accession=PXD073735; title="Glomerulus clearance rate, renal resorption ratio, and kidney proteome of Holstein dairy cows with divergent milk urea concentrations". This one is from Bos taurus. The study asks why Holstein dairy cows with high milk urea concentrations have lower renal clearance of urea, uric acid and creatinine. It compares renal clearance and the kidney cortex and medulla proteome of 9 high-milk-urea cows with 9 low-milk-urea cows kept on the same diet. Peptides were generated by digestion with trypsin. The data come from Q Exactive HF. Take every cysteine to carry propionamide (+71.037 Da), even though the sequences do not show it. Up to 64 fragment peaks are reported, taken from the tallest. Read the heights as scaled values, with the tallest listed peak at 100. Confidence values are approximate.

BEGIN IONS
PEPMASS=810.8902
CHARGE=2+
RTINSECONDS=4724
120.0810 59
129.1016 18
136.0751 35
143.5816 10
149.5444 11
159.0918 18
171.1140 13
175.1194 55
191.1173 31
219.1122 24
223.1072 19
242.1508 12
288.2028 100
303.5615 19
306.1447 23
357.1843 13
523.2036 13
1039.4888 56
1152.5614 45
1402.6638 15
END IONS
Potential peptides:
* FASYIDDYMVLQR | probable
Elemental formula: C74H109N17O22S; Matched intensity: 61%; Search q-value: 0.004; Organism: Bos taurus; Observed mass: 1619.766 Da
Annotated peaks:
* 120.0810 = imm. F
* 136.0751 = imm. Y
* 175.1194 = y1
* 191.1173 = a2
* 219.1122 = b2
* 242.1508 = internal LQ
* 306.1447 = b3
* 1039.4888 = y8
* 1152.5614 = y9
* 1402.6638 = y11